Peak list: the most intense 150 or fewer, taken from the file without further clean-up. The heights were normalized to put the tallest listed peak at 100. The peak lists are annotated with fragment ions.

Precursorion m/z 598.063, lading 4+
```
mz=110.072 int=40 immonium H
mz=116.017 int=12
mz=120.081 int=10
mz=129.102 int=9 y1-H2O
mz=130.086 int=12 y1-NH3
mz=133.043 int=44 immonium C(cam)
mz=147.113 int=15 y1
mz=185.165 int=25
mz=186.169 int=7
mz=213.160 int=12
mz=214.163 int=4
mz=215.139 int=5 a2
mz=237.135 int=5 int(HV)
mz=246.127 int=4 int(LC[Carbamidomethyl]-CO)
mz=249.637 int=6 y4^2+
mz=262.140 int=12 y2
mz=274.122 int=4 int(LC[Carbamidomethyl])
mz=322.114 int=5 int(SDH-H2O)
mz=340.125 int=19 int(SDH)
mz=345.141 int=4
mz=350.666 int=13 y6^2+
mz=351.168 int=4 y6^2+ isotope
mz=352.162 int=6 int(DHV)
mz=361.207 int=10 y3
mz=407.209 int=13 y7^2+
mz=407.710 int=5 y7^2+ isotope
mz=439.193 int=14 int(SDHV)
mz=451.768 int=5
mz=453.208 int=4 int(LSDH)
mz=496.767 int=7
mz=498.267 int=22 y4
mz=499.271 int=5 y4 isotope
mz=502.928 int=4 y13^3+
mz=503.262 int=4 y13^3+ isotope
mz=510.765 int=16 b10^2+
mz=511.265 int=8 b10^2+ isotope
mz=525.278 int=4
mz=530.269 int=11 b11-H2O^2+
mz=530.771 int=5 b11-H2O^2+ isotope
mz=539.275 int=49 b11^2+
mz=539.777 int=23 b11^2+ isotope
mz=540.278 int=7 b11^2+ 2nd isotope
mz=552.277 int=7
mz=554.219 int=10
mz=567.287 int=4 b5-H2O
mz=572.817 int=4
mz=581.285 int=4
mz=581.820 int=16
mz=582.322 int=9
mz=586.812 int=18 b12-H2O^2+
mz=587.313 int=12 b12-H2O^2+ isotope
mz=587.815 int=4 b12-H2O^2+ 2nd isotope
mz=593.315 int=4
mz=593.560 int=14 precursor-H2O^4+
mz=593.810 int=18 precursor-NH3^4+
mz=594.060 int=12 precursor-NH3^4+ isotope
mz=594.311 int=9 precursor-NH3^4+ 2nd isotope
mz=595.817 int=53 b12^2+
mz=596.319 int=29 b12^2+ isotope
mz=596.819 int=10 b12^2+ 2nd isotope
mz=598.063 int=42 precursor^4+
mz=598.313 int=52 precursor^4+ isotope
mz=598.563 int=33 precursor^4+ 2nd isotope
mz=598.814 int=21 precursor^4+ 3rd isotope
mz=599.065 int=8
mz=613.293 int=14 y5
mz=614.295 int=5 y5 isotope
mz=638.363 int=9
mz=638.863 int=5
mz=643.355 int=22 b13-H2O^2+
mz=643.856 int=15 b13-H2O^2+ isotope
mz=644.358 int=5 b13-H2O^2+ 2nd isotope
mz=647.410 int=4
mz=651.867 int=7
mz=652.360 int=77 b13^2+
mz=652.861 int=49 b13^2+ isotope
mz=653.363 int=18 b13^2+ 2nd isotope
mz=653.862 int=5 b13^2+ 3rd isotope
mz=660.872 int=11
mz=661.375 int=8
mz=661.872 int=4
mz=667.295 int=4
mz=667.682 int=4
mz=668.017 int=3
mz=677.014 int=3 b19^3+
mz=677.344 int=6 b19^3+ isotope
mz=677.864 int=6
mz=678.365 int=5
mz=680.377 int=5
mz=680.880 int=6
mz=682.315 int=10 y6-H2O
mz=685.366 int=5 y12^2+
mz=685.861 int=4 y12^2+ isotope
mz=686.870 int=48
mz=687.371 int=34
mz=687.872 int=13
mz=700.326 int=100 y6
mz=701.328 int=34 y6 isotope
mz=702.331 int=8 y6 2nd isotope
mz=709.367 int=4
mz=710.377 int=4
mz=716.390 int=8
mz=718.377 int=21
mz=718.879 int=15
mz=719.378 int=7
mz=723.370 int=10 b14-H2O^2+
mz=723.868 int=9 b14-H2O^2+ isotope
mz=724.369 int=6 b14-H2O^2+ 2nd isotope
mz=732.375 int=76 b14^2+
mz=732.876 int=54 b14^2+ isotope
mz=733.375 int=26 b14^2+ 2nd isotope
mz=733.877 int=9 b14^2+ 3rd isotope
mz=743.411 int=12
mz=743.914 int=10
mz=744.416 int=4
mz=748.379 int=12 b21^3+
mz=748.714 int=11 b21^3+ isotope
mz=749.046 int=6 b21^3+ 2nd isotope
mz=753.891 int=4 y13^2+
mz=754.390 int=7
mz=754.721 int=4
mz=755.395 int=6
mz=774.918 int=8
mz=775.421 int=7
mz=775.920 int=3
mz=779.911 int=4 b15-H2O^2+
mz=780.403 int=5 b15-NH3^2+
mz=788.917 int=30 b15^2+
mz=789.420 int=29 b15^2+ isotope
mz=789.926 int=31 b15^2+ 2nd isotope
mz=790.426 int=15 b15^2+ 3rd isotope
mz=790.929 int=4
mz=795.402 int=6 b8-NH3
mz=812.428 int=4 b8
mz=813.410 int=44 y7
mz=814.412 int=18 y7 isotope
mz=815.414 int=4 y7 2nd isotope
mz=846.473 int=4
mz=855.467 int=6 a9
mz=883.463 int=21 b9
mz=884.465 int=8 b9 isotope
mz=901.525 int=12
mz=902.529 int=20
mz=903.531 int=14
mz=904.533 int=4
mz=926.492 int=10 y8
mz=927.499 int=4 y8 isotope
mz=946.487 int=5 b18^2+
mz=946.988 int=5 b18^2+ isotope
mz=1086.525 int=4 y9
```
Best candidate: ELERGVAGAHGLLC[Carbamidomethyl]LLSDHVDK
Est. probability: 0.99
Formula: C102H169N31O33S
Intensity explained: 76%
Source protein: Glyoxylate reductase/hydroxypyruvate reductase (GRHPR, Q9UBQ7)
Position in protein: 44-65
Neutral mass: 2388.223 Da

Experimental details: This one is from Homo sapiens. Recorded for this sample: method: Q Exactive, LC-MS/MS. Digested with trypsin. The peptide ions were fragmented by HCD.